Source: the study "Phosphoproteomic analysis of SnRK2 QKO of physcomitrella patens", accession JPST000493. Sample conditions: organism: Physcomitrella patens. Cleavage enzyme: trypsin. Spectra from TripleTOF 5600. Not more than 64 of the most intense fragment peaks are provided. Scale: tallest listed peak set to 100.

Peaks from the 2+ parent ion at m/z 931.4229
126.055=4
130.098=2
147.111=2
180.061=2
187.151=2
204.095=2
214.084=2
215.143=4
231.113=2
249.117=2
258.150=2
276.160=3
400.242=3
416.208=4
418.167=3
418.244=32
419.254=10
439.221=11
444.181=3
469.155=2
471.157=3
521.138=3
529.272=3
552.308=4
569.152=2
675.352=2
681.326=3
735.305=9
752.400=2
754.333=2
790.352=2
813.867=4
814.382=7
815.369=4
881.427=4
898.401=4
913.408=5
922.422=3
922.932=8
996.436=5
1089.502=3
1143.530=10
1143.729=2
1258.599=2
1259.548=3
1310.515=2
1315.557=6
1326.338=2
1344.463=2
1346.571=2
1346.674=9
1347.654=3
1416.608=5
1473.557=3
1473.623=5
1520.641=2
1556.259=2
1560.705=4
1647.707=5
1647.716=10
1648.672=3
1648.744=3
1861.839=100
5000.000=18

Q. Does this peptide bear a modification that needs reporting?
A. No, none to report.

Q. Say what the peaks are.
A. 147.111 y1; 276.160 y2; 439.221 y3; 552.308 y4; 881.427 y7; 996.436 y8; 1143.530 y9; 1315.557 y11; 1416.608 y12; 1473.623 y13; 1647.707 y15; 215.143 b2; 1310.515 b13; 258.150 y2-H2O; 529.272 b6-H2O; 922.422 parent-H2O++; 1861.839 parent; 922.932 parent-H2O++ isotope

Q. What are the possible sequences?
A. TLSSGTGDFDEAELYEK (0.99)

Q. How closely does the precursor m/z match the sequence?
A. The m/z should be 931.4205 in theory, so the error is +2.5 ppm.

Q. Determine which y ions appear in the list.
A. y1, y2, y3, y4, y7, y8, y9, y11, y12, y13 and y15.

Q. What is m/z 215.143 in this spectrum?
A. The ion b2 accounts for m/z 215.143: the first 2 residues (TL), charge 1+.